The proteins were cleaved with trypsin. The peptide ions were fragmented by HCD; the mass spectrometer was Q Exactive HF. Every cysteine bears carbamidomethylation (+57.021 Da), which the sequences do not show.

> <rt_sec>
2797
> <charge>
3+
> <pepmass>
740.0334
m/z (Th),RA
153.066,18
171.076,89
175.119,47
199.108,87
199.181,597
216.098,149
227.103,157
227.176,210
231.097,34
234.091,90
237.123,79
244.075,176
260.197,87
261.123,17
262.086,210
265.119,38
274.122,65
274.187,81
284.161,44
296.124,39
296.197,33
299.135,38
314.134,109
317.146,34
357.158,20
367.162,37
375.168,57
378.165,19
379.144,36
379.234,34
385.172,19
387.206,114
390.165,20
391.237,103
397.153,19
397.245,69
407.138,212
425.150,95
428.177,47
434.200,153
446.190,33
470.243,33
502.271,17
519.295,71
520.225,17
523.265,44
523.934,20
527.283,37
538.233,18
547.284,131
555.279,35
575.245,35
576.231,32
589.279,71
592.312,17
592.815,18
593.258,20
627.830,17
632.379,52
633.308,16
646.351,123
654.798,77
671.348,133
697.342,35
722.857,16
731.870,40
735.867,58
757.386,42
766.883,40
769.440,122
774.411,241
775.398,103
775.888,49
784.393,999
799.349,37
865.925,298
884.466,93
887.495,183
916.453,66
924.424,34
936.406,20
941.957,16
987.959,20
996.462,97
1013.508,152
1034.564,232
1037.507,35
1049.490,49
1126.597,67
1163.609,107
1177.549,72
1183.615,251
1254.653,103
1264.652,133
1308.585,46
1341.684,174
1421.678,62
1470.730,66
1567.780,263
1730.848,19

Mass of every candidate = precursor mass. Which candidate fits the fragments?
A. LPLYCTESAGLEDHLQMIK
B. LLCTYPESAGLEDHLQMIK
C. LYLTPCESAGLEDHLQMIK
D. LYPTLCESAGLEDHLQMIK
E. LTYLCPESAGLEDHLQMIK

Chosen: B (LLCTYPESAGLEDHLQMIK). For the b and y ions, the match counts are 16 for A, 24 for B, 16 for C, 16 for D and 18 for E.

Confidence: very strong, 99%
Fragment assignments:
260.197: y2 +IK
391.237: y3 +M
519.295: y4 +Q
632.379: y5 +L
769.440: y6 +H
884.466: y7 +D
1013.508: y8 +E
1126.597: y9 +L
1183.615: y10 +G
592.312: y10++
1254.653: y11 +A
627.830: y11++
1341.684: y12 +S
671.348: y12++
1470.730: y13 +E
735.867: y13++
1567.780: y14 +P
784.393: y14++
1730.848: y15 +Y
865.925: y15++
916.453: y16++ +T
996.462: y17++ +C
227.176: b2 +LL
387.206: b3 +C
502.271: y4-NH3
987.959: y17-NH3++
470.243: b4-H2O
633.308: b5-H2O
199.181: a2
199.108: internal PE-CO
216.098: internal SAG
227.103: internal PE
234.091: internal CT-CO
237.123: internal TY-CO
244.075: internal CT-H2O
261.123: internal YP
262.086: internal CT
265.119: internal TY
274.122: internal LC
296.124: internal PES-H2O
314.134: internal PES
357.158: internal LCT-H2O
375.168: internal LCT
385.172: internal PESA
390.165: internal YPE
407.138: internal CTY-H2O
425.150: internal CTY
538.233: internal LCTY
555.279: internal PESAGL
592.815: y10++ M+1